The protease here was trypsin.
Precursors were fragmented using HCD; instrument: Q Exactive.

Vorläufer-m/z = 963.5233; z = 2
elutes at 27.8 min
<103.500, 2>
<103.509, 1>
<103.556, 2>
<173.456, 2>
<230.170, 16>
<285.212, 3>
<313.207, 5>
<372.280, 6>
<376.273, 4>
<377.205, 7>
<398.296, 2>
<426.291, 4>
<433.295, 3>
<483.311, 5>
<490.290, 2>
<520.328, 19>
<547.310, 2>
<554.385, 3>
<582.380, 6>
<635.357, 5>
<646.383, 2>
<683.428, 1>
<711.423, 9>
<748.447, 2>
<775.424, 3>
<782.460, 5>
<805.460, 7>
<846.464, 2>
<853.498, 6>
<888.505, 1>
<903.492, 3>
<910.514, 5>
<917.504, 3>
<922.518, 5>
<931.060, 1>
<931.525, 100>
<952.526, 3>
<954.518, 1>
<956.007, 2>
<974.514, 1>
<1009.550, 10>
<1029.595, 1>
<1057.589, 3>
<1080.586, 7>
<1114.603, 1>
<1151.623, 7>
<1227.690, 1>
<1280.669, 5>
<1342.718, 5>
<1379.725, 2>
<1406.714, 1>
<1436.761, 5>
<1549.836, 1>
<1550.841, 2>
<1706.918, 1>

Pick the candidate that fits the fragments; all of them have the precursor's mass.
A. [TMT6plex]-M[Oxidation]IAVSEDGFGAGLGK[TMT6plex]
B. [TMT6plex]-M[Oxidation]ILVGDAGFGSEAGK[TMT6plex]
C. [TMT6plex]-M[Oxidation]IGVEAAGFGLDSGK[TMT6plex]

Final answer: C, [TMT6plex]-M[Oxidation]IGVEAAGFGLDSGK[TMT6plex]. Number of matched b and y ions: 7 for A, 7 for B and 23 for C.

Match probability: 0.99
Fragment assignments:
y1	376.273
y2	433.295
y3	520.328
y4	635.357
y5	748.447
y6	805.460
y7	952.526
y8	1009.550
y9	1080.586
y10	1151.623
y11	1280.669
y12	1379.725
y13	1436.761
y14	1549.836
b1	377.205
b2	490.290
b3	547.310
b4	646.383
b5	775.424
b6	846.464
b7	917.504
b8	974.514
b12	1406.714
b2-CH4SO	426.291
b3-CH4SO	483.311
b4-CH4SO	582.380
b5-CH4SO	711.423
b6-CH4SO	782.460
b7-CH4SO	853.498
b8-CH4SO	910.514
b9-CH4SO	1057.589
b10-CH4SO	1114.603
b11-CH4SO	1227.690
b12-CH4SO	1342.718
precursor-CH4SO++	931.525
precursor-H2O++	954.518
tag ion	230.170
y14 iso1	1550.841